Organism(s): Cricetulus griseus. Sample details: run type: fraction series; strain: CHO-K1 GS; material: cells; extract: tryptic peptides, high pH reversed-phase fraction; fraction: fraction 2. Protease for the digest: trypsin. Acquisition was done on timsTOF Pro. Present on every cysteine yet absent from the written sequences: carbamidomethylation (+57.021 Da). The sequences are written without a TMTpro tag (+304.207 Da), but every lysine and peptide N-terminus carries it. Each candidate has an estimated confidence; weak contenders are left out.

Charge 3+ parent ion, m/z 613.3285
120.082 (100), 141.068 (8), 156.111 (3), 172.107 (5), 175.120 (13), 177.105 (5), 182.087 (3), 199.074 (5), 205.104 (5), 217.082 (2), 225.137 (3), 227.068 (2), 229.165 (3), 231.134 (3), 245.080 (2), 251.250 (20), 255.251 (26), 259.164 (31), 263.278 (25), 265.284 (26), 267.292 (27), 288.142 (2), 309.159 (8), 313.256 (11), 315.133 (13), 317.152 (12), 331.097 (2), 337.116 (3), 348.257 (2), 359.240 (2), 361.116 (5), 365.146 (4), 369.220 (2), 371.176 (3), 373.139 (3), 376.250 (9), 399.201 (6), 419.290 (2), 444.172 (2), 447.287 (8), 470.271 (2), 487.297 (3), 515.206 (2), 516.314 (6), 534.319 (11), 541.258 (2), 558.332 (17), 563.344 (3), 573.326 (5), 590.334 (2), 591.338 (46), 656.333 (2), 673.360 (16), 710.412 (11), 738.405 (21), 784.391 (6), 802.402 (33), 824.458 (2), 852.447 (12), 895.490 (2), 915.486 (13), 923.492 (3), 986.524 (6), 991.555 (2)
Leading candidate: AASGFNAIEDAQALR
Posterior probability: 0.99
Competing matches: none
Monoisotopic mass: 1836.9655 Da; Error: -1.0 ppm; Matched intensity: 55%; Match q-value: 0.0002; Protein: Annexin (Anxa4, A0A8C2LTE8); Protein's organism: Cricetulus griseus; Neutral mass: 1836.964 Da
Interpreted peaks:
m/z 120.082: F immonium
m/z 591.338: b4
m/z 802.402: y7
m/z 738.405: b5
m/z 558.332: y5
m/z 673.360: y6
m/z 915.486: y8
m/z 175.120: y1
m/z 852.447: b6
m/z 710.412: a5
m/z 534.319: b3
m/z 376.250: b1
m/z 447.287: b2
m/z 784.391: y7-H2O
m/z 986.524: y9
m/z 573.326: b4-H2O
m/z 923.492: b7
m/z 563.344: a4
m/z 487.297: y4
m/z 444.172: int. EDAQ
m/z 470.271: y4-NH3
m/z 895.490: a7
m/z 359.240: y3
m/z 824.458: a6
m/z 348.257: a1
m/z 656.333: y6-NH3
m/z 419.290: a2